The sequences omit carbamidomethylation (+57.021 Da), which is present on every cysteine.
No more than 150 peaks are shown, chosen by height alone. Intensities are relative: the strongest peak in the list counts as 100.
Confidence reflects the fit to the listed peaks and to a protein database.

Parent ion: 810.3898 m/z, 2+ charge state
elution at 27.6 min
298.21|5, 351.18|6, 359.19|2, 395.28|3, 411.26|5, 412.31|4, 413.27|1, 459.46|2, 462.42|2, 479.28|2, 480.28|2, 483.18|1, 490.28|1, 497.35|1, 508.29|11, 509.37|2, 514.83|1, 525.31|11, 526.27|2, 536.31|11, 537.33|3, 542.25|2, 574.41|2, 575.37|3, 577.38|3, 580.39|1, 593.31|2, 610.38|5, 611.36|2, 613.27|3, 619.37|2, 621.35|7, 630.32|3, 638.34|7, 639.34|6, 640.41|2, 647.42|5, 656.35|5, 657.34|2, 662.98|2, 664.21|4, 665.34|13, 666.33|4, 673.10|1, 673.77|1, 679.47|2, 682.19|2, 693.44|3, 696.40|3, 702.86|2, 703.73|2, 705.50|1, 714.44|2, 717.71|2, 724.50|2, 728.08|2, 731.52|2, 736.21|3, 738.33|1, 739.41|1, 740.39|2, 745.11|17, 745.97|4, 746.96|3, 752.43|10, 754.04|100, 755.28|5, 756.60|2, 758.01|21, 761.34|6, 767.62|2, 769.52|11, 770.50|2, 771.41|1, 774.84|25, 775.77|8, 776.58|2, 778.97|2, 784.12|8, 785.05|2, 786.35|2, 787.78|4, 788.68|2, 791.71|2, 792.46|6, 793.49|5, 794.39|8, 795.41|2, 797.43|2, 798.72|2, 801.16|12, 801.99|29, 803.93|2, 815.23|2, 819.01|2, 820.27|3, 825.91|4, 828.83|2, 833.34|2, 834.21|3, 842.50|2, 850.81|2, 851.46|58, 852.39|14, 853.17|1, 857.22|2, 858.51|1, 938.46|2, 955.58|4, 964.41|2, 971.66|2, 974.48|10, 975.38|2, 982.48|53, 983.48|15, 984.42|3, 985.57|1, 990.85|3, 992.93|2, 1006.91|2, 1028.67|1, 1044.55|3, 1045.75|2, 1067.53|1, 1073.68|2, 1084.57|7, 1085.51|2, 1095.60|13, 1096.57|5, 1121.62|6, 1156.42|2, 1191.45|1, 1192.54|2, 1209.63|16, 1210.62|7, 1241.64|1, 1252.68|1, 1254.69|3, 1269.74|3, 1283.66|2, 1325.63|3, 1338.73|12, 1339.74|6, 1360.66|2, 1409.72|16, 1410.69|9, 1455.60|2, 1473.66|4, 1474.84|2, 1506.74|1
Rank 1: IPAENLMGEEGQGFK, probability 99%
PTMs: none | Calculated mass: 1618.7661 Da | Error: -0.7 ppm | Explained intensity: 59% | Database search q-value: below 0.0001 | Residues the ladder does not order: G13-F14
Ion assignments:
y14^2 754.04
y8 851.46
y9 982.48
y14-H2O^2 745.11
y11 1209.63
y13 1409.72
y9 M+1 983.48
y8 M+1 852.39
y10 1095.60
y6 665.34
y12 1338.73
b5 525.31
b7 769.52
b5-NH3 508.29
y5 536.31
b7-NH3 752.43
y13 M+1 1410.69
y7 794.39
y11 M+1 1210.62
b6-NH3 621.35
b10 1084.57
b6 638.34
y3 351.18
y12 M+1 1339.74
y6-H2O 647.42
y10 M+1 1096.57
a6 610.38
b4 411.26
y6 M+1 666.33
b9 955.58
b14 1473.66
b12 1269.74
y5 M+1 537.33
b5 M+1 526.27
y4 479.28
y9-H2O 964.41
b9-NH3 938.46
b7 M+1 770.50
b5-NH3 M+1 509.37
b14 M+1 1474.84
y7 M+1 795.41
b10 M+1 1085.51

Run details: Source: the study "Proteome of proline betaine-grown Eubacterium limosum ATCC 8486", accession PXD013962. Species: Eubacterium limosum. The study asks which enzymes let the human gut acetogen Eubacterium limosum demethylate proline betaine to N-methyl proline. Cells grown on defined medium with proline betaine were profiled by proteomics, and the proteomes were compared with lactate-grown cells to find the proline betaine:tetrahydrofolate methyltransferase system. Sample conditions: strain: ATCC 8486; material: cells; medium: defined medium with 50 mM proline betaine; treatment: growth substrate proline betaine. Peptides were produced with trypsin as the protease. The instrument in this experiment was Orbitrap Fusion. Fragment m/z values are accurate only to about 0.5.